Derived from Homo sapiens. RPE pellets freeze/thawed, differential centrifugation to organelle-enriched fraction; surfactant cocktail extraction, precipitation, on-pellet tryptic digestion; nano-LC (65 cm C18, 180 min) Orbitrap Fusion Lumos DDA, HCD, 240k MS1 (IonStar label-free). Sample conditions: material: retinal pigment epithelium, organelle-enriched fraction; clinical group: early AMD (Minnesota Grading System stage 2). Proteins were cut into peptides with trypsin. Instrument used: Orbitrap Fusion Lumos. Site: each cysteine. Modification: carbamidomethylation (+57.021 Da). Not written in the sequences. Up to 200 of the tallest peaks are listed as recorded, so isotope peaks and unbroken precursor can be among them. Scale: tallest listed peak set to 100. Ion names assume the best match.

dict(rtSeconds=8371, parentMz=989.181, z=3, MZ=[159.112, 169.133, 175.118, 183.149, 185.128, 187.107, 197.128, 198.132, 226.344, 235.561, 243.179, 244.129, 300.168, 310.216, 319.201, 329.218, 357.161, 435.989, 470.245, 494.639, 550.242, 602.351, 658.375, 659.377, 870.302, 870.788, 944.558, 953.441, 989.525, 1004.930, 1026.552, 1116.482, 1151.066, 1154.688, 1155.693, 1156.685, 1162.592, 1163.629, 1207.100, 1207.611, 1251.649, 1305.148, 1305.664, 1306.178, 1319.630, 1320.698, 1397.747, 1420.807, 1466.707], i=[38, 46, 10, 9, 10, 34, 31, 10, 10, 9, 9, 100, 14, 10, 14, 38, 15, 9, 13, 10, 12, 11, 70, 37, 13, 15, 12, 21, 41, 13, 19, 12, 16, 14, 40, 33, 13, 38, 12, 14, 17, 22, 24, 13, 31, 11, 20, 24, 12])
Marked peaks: 319.201 y3 +TAK; 658.375 y6 +PIE; 1163.629 y11; 1397.747 y13 +FS; 1207.100 y22++; 1305.148 y24++ +PV; 187.107 b2 +SV; 244.129 b3 +G; 159.112 a2; 470.245 internal-PVLC; 659.377 y6 isotope; 1207.611 y22++ isotope
Putative peptide: SVGIPVLCLNSVDDVFSPSHAIPIETAK
Conf.: 90%
Other possibilities: none in contention
Modified residues: only the fixed ones
Calculated monoisotopic mass: 2964.5267 Da
Explained intensity: 39%
Backbone bonds with an ion: 8 of 27
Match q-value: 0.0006
From protein: Phospholipase ABHD3 (ABHD3, Q8WU67)
Protein positions: 333-360
Taxon: Homo sapiens
Precursor neutral mass: 2964.521 Da
Stretches of unproven order: S1-V2, P5-V6, L7-V15, F16-S17, P18-I22, P23-E25, T26-K28